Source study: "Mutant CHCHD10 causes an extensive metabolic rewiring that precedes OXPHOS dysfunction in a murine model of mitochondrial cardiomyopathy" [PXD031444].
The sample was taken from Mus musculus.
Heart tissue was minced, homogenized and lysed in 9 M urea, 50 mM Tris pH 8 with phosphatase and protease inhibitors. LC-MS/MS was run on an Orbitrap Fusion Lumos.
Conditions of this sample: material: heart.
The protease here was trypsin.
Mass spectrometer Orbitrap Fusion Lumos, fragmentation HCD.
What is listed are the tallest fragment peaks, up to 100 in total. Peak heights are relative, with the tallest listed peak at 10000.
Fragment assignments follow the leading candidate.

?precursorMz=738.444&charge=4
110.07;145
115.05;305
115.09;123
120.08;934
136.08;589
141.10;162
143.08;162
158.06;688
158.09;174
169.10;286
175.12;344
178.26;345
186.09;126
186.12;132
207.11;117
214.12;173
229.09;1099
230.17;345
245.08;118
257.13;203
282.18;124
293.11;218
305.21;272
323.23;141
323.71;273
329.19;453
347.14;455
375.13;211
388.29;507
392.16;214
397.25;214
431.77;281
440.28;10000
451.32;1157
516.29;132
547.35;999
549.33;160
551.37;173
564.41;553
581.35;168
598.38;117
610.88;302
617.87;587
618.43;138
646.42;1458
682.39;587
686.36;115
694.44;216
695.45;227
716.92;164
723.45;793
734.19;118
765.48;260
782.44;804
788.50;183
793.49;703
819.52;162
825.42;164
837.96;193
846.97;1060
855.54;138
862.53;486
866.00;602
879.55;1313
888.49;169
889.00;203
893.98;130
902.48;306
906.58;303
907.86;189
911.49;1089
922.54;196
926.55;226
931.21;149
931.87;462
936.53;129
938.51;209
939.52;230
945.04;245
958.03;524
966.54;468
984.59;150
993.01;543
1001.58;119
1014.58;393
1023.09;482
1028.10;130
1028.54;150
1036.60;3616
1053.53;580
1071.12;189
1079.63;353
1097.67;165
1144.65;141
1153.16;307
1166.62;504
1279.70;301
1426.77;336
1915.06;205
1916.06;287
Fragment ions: y8++ 440.28 | b16++ 1036.60 | b3+ 646.42 | y8+ 879.55 | b2+ 547.35 | F immonium 120.08 | b4+ 793.49 | b13++ 866.00 | y19+++ 682.39 | y18-NH3++ 958.03 | y8-NH3+ 862.53 | y19++ 1023.09 | y18++ 966.54 | y3+ 329.19 | y19-NH3++ 1014.58 | y20++ 1079.63 | y1+ 175.12 | y21++ 1153.16 | b5+ 906.58 | y11++ 610.88 | y18-NH3+ 13C 1916.06 | internal PA 169.10 | y8-NH3++ 431.77 | b3++ 323.71 | whole tag 305.21 | y7-NH3+ 765.48 | y6-NH3+ 694.44 | b4++ 397.25 | y18-NH3+ 1915.06 | b14++ 922.54 | y20-NH3++ 1071.12 | y1-NH3+ 158.09 | internal NV 214.12 | internal PAILR 551.37 | y5-NH3+ 581.35 | y13++ 716.92 | internal PA-CO 141.10 | y21-NH3++ 1144.65 | a3+ 618.43 | internal NV-CO 186.12 | internal PAI 282.18 | p-NH3++++ 734.19 | y5+ 598.38
Potential peptides:
1. K(+304.21)NVFIIGATNRPDIIDPAILRPGR [80%]
2. (+304.21)-KNVFIIGATNRPDIIDPAILRPGR [10%]
Protein match: Transitional endoplasmic reticulum ATPase (Vcp, Q01853)
Location: 615-638
Taxon: Mus musculus
Measured neutral mass: 2949.747 Da